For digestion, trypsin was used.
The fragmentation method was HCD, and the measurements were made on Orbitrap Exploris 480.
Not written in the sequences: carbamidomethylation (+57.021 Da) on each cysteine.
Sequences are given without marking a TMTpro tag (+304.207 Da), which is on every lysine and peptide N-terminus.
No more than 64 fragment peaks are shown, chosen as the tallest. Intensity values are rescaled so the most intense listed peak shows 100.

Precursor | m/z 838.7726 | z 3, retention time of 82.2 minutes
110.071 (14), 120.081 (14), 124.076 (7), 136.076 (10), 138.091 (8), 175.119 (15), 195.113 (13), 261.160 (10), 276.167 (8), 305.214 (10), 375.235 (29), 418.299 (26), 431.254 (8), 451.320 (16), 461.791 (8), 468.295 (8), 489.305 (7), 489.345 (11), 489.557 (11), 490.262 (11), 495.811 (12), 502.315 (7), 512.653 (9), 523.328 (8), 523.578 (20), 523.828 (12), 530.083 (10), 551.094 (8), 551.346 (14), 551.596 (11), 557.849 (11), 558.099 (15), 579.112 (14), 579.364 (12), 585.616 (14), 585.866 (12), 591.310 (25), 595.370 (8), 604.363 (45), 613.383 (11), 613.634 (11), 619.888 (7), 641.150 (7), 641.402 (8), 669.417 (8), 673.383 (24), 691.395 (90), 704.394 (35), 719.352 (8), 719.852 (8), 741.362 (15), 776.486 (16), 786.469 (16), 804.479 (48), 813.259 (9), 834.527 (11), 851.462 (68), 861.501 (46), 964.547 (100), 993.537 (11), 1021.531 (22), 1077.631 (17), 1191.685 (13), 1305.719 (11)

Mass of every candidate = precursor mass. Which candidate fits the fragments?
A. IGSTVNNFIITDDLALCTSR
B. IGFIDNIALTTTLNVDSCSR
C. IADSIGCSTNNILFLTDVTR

C, which is IADSIGCSTNNILFLTDVTR.

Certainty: 90%
Ion assignments:
  120.081 imm. F
  175.119 y1
  261.160 int LF
  276.167 y2
  305.214 intact tag
  375.235 y3
  418.299 b1
  490.262 y4
  591.310 y5
  604.363 b3
  673.383 b4-H2O
  691.395 b4
  704.394 y6
  776.486 a5
  786.469 b5-H2O
  804.479 b5
  851.462 y7
  861.501 b6
  964.547 y8
  993.537 a7
  1021.531 b7
  1077.631 y9
  1191.685 y10
  1305.719 y11